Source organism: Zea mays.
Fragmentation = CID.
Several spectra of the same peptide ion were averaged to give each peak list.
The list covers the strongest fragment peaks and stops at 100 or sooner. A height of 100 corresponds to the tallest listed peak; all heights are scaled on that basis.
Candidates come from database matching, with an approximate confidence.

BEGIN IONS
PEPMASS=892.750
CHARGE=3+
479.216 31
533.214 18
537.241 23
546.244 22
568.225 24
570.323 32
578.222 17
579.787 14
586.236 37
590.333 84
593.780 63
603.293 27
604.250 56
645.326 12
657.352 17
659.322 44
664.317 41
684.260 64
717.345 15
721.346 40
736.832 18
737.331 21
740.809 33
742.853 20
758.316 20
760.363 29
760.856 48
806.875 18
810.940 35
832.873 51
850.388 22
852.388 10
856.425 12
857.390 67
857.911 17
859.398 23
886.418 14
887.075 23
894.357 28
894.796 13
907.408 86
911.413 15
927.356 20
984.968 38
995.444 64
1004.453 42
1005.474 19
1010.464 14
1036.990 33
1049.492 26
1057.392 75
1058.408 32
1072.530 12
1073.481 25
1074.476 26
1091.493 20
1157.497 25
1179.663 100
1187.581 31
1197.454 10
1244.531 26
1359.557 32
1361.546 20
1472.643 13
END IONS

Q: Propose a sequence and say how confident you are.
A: TGAESSAPGVFSILDSYSGEELNSMK 99%

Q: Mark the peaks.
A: 479.216 = y4; 533.214 = b6; 586.236 = b7-H2O; 604.250 = b7; 721.346 = y6; 736.832 = y13²⁺; 737.331 = y13²⁺ M+1; 758.316 = b9; 850.388 = y7; 857.390 = b10; 887.075 = parent-NH3³⁺; 907.408 = y8; 1004.453 = b11; 1036.990 = y19²⁺; 1073.481 = b12-H2O; 1074.476 = b12-H2O M+1; 1091.493 = b12; 1157.497 = y10; 1244.531 = y11; 1359.557 = y12; 1472.643 = y13

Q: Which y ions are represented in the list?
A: y4, y6, y7, y8, y10, y11, y12, y13 and y19.

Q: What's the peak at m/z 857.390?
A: m/z: 857.390 | Ion: b10 | Description: the first 10 residues (TGAESSAPGV), charge 1+